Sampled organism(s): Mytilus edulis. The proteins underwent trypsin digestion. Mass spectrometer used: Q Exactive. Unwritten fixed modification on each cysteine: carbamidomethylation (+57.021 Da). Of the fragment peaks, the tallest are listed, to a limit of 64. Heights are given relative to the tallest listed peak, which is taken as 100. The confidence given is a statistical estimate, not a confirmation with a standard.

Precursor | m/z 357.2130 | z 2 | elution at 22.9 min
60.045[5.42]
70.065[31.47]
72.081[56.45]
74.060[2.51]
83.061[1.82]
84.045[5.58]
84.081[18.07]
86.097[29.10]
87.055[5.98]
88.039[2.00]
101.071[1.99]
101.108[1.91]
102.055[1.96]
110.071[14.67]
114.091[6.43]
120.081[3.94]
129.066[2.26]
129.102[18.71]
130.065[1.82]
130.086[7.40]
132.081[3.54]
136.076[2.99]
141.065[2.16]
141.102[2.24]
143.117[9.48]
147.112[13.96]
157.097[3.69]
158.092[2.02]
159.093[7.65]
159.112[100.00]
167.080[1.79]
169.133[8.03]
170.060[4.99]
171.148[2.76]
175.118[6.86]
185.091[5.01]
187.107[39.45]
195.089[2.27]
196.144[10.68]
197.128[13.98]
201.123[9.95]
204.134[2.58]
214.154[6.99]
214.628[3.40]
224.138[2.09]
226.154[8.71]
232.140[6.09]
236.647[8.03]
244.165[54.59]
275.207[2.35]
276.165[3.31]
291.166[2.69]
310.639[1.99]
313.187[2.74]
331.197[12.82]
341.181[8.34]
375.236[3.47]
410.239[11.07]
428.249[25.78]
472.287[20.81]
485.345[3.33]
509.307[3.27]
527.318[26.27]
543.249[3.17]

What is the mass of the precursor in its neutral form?
The neutral mass is 712.411 Da, from (m/z − 1.00728) × 2.

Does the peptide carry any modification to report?
No, none.

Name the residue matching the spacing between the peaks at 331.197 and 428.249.
The gap equals 97.052 and corresponds to proline (P), which has a residue mass of 97.053.

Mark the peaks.
147.112 y1 +K, 244.165 y2 +P, 331.197 y3 +S, 428.249 y4 +P, 214.628 y4^2+, 527.318 y5 +V, 187.107 b2 +SV, 129.102 y1-H2O, 130.086 y1-NH3, 226.154 y2-H2O, 313.187 y3-H2O, 410.239 y4-H2O, 509.307 y5-H2O, 60.045 a1, 159.112 a2, 157.097 internal-PS-CO, 167.080 internal-PS-H2O, 169.133 internal-VP-CO, 185.091 internal-PS, 197.128 internal-VP, 70.065 imm(P), 72.081 imm(V), 84.081 imm(K-NH3), 101.108 imm(K)

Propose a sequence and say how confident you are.
* SVVPSPK | 99%